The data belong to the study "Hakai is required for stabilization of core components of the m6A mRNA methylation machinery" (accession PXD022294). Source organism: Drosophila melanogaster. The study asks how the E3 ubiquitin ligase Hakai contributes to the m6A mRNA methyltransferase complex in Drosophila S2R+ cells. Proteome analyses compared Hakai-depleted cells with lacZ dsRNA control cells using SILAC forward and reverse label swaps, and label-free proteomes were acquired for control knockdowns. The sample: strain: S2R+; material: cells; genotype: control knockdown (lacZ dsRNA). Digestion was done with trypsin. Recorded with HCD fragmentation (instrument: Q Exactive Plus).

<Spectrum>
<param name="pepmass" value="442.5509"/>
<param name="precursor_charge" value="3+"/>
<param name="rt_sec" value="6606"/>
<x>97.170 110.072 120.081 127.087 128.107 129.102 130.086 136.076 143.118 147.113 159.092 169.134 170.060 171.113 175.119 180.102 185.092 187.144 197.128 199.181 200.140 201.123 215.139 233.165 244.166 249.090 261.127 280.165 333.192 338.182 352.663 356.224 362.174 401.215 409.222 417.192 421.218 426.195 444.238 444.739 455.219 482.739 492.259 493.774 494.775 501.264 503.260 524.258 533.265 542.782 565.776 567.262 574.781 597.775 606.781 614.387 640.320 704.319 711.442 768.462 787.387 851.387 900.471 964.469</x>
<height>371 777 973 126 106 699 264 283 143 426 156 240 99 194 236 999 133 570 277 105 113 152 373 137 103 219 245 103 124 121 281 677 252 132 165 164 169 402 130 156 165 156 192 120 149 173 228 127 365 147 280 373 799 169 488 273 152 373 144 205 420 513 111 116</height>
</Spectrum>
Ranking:
* IM[Oxidation]TIFHSM[Oxidation]WK (secure, 99%)
Chemical formula: C61H92N14O15S2
Peak identities:
110.072,immonium H
120.081,immonium F
129.102,y1-H2O
130.086,y1-NH3
147.113,y1
159.092,immonium W
197.128,b2-CH4SO
261.127,b2
333.192,y2
352.663,y5++
362.174,b3
417.192,y6-H2O++
421.218,prec-CH4SO+++
426.195,y6++
482.739,y7++
501.264,y8-CH4SO++
503.260,y4-CH4SO
524.258,y8-H2O++
533.265,y8++
567.262,y4
574.781,y9-CH4SO++
597.775,y9-H2O++
606.781,y9++
640.320,y5-CH4SO
704.319,y5
787.387,y6-CH4SO
851.387,y6
900.471,y7-CH4SO
964.469,y7